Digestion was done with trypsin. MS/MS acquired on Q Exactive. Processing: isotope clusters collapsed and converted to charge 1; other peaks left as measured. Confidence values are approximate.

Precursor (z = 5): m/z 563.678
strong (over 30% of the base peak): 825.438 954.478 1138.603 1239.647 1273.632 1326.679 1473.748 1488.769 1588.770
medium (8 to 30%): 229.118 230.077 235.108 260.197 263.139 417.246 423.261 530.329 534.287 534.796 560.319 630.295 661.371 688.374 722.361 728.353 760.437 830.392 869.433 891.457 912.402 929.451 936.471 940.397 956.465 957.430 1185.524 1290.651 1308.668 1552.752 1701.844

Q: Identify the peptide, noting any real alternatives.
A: GVDNSFGHWLLDFSTAIEHQHYIK (confidence 99%)

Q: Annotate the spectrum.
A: y2 (260.197), y3 (423.261), y4 (560.319), y5 (688.374), y6 (825.438), y7 (954.478), y8^2 (534.287), y9 (1138.603), y10 (1239.647), y11 (1326.679), y12 (1473.748), y13 (1588.770), y14 (1701.844), y7-H2O (936.471), y11-H2O (1308.668), int(LD) (229.118), int(DN) (230.077), int(SF) (235.108)

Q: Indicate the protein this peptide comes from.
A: Complement component 1 Q subcomponent-binding protein, mitochondrial (NEMVEDRAFT_v1g236681, A7RVJ1), residues 238 to 261.

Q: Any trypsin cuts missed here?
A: No missed cleavages.

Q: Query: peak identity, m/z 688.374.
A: The signal at m/z 688.374 is annotated y5: the last 5 residues (QHYIK), charge 1+.